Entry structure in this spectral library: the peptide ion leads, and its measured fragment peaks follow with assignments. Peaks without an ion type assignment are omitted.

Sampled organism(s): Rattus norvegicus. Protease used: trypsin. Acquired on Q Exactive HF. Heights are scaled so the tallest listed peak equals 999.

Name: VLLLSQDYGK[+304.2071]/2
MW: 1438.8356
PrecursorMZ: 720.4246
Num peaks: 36
136.076 48 immonium Y
173.128 16 LS-CO internal
185.165 364 a2+
198.087 14 SQ-H2O internal
199.181 152 LL-CO internal
201.123 36 LS internal
213.160 999 b2+
216.098 80 SQ internal
227.175 176 LL internal
244.093 45 QD internal
296.197 35 LLS-H2O internal
305.215 54 tag ion
314.208 36 LLS internal
326.244 422 b3+
331.125 102 SQD internal
340.259 23 LLL internal
411.333 25 a4+
427.291 14 LLLS internal
439.328 26 b4+
444.209 43 LSQD internal
448.743 36 y5-H2O++
451.320 183 y1+
508.342 629 y2+
671.405 548 y3+
768.421 25 y4-H2O+
786.432 504 y4+
896.479 37 y5-H2O+
897.463 126 y5-NH3+
914.490 183 y5+
983.511 52 y6-H2O+
984.496 27 y6-NH3+
1001.522 572 y6+
1096.593 18 y7-H2O+
1097.577 12 y7-NH3+
1114.607 146 y7+
1227.693 37 y8+
Confidence: high, 99%